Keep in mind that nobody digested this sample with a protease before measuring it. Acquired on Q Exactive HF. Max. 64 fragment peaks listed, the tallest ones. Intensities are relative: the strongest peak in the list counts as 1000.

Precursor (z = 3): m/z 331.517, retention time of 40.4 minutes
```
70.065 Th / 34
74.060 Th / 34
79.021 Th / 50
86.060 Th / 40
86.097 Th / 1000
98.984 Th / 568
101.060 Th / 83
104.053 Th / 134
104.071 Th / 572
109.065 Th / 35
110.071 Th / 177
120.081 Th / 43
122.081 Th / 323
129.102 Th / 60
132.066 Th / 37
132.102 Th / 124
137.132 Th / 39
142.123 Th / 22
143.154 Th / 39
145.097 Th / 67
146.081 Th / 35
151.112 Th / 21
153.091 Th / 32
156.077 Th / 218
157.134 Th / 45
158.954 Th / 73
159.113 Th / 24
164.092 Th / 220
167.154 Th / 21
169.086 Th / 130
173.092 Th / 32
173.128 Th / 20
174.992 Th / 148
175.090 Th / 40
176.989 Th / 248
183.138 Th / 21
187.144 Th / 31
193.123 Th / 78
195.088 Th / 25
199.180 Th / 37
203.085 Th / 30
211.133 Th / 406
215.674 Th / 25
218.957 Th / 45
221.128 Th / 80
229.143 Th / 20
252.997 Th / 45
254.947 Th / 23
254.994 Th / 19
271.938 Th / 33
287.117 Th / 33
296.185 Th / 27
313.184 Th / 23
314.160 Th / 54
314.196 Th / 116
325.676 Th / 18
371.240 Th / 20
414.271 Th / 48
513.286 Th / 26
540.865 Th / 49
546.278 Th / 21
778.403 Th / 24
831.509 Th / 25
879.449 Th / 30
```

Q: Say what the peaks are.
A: {"156.08": "y1+", "287.12": "y2+", "513.29": "y4+", "325.68": "y5++", "778.40": "y7+", "879.45": "y8+", "187.14": "a2+", "74.06": "Imm-T", "86.10": "Imm-L/I", "104.05": "Imm-M", "110.07": "Imm-H"}

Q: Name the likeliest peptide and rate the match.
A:
1. ITAGHLLMH: confident, 99%

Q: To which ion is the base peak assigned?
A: The ion Imm-L/I accounts for m/z 86.097: the immonium ion of leucine or isoleucine.